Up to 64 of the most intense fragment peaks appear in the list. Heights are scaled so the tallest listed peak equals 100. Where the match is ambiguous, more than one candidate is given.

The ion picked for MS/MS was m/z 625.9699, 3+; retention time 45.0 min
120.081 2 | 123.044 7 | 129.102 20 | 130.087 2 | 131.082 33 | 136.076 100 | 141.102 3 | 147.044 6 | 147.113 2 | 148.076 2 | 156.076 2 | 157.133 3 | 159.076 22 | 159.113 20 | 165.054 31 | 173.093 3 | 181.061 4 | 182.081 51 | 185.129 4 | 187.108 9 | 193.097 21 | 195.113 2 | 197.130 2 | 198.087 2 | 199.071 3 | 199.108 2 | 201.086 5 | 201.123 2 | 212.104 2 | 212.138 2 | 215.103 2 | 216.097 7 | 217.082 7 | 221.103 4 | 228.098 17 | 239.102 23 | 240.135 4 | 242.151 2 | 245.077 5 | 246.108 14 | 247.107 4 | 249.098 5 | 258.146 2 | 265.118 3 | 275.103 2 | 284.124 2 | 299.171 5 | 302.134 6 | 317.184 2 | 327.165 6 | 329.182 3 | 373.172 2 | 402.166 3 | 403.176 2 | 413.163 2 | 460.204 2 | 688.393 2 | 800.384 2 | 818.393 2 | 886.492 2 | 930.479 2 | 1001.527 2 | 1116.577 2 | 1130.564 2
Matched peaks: 131.082: a2+, 136.076: imm. Y, 157.133: internal LA-CO, 159.076: b2+, 159.113: internal SV-CO, 173.093: internal AE-CO, 182.081: y1+, 185.129: internal LA, 187.108: internal SV, 198.087: internal SQ-H2O, 201.086: internal AE, 215.103: internal VD, 216.097: internal SQ, 217.082: internal DE-CO, 228.098: b3-H2O+, 239.102: y2+, 240.135: internal EK-H2O, 242.151: internal QL, 245.077: internal DE, 246.108: b3+, 258.146: internal EK, 284.124: internal SVD-H2O, 299.171: internal TKS-H2O, 302.134: internal SVD, 317.184: internal TKS, 327.165: b4-H2O+, 329.182: internal SQL, 373.172: internal DEK, 402.166: y3+, 460.204: b5+, 800.384: b8-H2O+, 818.393: b8+
Potential peptides:
* SASVDEKTKSQLAEYGY [90%]
Modifications: none
Molecular formula: C81H126N20O31
Precursor mass error: -1.0 ppm
Intensity explained: 71%
Bonds covered: 7 of 16
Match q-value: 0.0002
Neutral mass: 1874.888 Da

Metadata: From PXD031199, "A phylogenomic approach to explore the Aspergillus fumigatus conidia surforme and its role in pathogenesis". Recorded for this sample: material: conidial surface peptides (trypsin shaving); medium: potato dextrose agar. Protein cleavage by trypsin. MS/MS acquired on Q Exactive HF.